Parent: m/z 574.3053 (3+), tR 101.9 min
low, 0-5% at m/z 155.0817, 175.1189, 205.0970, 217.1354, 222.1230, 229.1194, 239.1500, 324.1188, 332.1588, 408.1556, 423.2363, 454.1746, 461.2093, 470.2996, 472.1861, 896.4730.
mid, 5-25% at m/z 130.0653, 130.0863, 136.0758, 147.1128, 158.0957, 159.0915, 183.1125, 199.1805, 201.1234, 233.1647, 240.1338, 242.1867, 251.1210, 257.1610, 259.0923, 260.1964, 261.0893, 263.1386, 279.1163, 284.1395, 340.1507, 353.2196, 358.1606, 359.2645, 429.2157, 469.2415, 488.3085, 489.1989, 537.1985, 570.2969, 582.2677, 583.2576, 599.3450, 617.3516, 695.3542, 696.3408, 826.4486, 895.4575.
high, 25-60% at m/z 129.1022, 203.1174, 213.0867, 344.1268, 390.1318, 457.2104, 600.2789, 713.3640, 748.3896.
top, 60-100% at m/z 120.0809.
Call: KQPDMILFMEEVLK
Match confidence: confident
Molecular formula: C78H129N17O22S2
Theoretical neutral mass: 1719.8940 Da
Matched intensity: 80%
Backbone bonds with an ion: 11 of 13
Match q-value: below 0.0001
Annotation: 147.11 -> y(1); 260.20 -> y(2); 359.26 -> y(3); 488.31 -> y(4); 617.35 -> y(5); 748.39 -> y(6); 895.46 -> y(7); 257.16 -> b(2); 469.24 -> b(4); 600.28 -> b(5); 713.36 -> b(6); 826.45 -> b(7); 129.10 -> y(1)-H2O; 130.09 -> y(1)-NH3; 242.19 -> y(2)-H2O; 470.30 -> y(4)-H2O; 599.35 -> y(5)-H2O; 239.15 -> b(2)-H2O; 240.13 -> b(2)-NH3; 120.08 -> b(2)-H2O^2; 582.27 -> b(5)-H2O; 583.26 -> b(5)-NH3; 695.35 -> b(6)-H2O; 696.34 -> b(6)-NH3; 201.12 -> EV-CO internal; 213.09 -> PD internal; 229.12 -> EV internal; 251.12 -> FM-CO internal; 259.09 -> EE internal; 261.09 -> ME internal; 279.12 -> FM internal; 340.15 -> EEV-H2O internal; 344.13 -> PDM internal; 358.16 -> EEV internal; 390.13 -> MEE internal; 408.16 -> FME internal; 457.21 -> PDMI internal; 472.19 -> QPDM internal; 489.20 -> MEEV internal; 537.20 -> FMEE internal; 570.30 -> PDMIL internal

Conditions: Taxon: Priestia megaterium NBRC 15308 = ATCC 14581. Sample conditions: strain: NBRC 15308 (ATCC 14581). Digested with trypsin. Analysis was carried out on Q Exactive.